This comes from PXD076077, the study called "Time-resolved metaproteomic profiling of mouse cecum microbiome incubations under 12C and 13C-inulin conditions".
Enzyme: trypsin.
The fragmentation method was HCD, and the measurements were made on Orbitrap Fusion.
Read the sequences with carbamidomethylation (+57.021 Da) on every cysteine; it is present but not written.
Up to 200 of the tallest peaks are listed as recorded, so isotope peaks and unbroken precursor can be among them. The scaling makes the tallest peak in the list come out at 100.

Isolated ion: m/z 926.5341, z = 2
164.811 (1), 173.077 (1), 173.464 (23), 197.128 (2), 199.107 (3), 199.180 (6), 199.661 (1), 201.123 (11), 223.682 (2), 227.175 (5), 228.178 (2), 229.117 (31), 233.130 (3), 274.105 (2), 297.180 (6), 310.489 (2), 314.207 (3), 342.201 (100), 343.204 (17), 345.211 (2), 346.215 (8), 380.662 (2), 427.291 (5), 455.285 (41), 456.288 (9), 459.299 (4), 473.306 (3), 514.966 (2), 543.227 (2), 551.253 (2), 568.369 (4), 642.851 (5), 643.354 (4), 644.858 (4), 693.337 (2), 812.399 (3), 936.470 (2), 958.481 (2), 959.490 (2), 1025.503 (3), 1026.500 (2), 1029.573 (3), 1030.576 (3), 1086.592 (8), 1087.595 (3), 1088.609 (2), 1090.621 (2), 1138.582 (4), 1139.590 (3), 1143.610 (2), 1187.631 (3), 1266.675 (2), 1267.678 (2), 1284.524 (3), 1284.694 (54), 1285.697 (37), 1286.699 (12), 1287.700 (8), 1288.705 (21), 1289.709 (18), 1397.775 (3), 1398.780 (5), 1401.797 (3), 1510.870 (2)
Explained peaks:
mz,ion
473.31,y_5
1029.57,y_10
1086.59,y_11
1187.63,y_12
1284.69,y_13
642.85,y_13++
1397.78,y_14
1510.87,y_15
229.12,b_2
342.20,b_3
455.29,b_4
568.37,b_5
1266.68,b_12
201.12,a_2
314.21,a_3
427.29,a_4
199.11,PT internal
199.18,LI-CO internal
227.18,LI internal
228.18,LI internal isotope
343.20,b_3 isotope
456.29,b_4 isotope
643.35,y_13++ isotope
1030.58,y_10 isotope
1087.60,y_11 isotope
1267.68,b_12 isotope
1285.70,y_13 isotope
1286.70,y_13 2nd isotope
1287.70,y_13 3rd isotope
1398.78,y_14 isotope
Top candidate: DLIIIPTGPMTNLAAALK 99%
Mass error: -0.2 ppm; Matched intensity: 73%; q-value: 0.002; Measured neutral mass: 1851.054 Da; Order taken from the database: D1-L2, P9-N12, A14-K18